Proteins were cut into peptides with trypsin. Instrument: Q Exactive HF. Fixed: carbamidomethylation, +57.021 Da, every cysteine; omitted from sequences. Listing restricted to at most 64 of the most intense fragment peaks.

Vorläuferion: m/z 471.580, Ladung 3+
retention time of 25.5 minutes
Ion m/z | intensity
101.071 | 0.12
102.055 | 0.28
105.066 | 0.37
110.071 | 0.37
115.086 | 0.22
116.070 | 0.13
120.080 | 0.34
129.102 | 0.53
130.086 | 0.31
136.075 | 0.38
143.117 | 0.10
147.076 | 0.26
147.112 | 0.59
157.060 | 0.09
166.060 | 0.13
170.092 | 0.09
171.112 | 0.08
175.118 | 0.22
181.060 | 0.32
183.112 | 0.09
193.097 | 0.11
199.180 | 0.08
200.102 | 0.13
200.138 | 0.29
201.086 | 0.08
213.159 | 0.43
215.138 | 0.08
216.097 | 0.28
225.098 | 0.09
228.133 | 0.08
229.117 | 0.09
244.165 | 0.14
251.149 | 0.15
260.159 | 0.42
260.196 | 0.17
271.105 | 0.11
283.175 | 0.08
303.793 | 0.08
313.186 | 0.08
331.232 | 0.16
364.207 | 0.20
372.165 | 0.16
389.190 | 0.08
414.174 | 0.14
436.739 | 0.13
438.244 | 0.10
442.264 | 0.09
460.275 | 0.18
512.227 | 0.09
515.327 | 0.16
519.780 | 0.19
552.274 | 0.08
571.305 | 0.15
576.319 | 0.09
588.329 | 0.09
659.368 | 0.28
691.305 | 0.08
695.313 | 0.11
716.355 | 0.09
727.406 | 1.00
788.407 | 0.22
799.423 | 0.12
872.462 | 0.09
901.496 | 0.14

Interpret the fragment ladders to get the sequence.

The precursor's neutral mass is 1411.718 Da, given m/z 471.580 and charge 3+.

Beginning at water plus a proton (19.018), read the y ions from the C-terminus:
y1 147.112: +128.094 = K
y2 260.196: +113.084 = L/I
y3 331.232: +71.036 = A
y4 460.275: +129.043 = E
y5 588.329: +128.054 = Q
y6 659.368: +71.039 = A
y7 788.407: +129.039 = E
y8 901.496: +113.089 = L/I
Last y ion to MH+: 511.23 = an open gap

These steps get as far as <gap 511.23>LEAQEALK, leaving the gaps open. Mass does not tell L from I, so L stands for either.

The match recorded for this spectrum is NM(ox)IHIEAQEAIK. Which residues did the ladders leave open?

511.23 = NM(ox)IH (calculated 511.221)
Calculated mass 1411.713 Da; observed 1411.718 Da.

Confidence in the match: very strong
Fragment ions: 101.07 (immonium Q); 102.06 (immonium E); 110.07 (immonium H); 129.10 (y1-H2O); 130.09 (y1-NH3); 147.11 (y1); 260.20 (y2); 331.23 (y3); 442.26 (y4-H2O); 460.28 (y4); 512.23 (b4); 519.78 (y9^2); 571.31 (y5-NH3); 576.32 (y10^2); 588.33 (y5); 659.37 (y6); 788.41 (y7); 901.50 (y8)